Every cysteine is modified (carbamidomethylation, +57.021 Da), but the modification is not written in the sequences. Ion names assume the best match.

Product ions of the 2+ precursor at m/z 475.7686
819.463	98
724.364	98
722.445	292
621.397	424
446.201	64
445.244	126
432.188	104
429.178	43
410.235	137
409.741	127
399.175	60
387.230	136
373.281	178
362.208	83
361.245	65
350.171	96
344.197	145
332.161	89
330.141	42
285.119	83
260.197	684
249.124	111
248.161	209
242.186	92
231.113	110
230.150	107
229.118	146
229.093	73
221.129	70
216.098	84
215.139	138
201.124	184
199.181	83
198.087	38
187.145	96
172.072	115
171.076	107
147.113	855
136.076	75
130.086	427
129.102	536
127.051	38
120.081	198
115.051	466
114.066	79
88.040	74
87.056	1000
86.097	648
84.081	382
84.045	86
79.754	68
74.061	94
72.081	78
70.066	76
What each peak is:
| m/z | ion |
|---|---|
| 147.113 | y1 |
| 260.197 | y2 |
| 373.281 | y3 |
| 621.397 | y5 |
| 722.445 | y6 |
| 115.051 | b2 |
| 229.093 | b3 |
| 330.141 | b4 |
| 129.102 | y1-H2O |
| 130.086 | y1-NH3 |
| 242.186 | y2-H2O |
| 819.463 | y7-NH3 |
| 409.741 | y7-H2O++ |
| 410.235 | y7-NH3++ |
| 87.056 | a2 |
| 172.072 | int GN |
| 187.145 | int TI-CO |
| 198.087 | int NT-H2O |
| 215.139 | int TI |
| 216.098 | int NT |
| 221.129 | int TF-CO |
| 231.113 | int TF-H2O |
| 249.124 | int TF |
| 332.161 | int TFT-H2O |
| 344.197 | int FTI-H2O |
| 350.171 | int TFT |
| 362.208 | int FTI |
| 74.061 | immonium T |
| 84.081 | immonium K-NH3 |
| 86.097 | immonium L/I |
| 120.081 | immonium F |
Putative peptide: GGNTFTILK
Probability correct: 0.99
Modifications: none | Monoisotopic mass: 949.5233 Da | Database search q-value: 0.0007 | Neutral mass: 949.523 Da | Specificity: one end was not made by the enzyme | Stretches of unproven order: F5-T6

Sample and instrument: The sample originates from Rattus norvegicus. Sample details: method: nanoLC-MS/MS, data-dependent acquisition, label-free. enzyme=trypsin.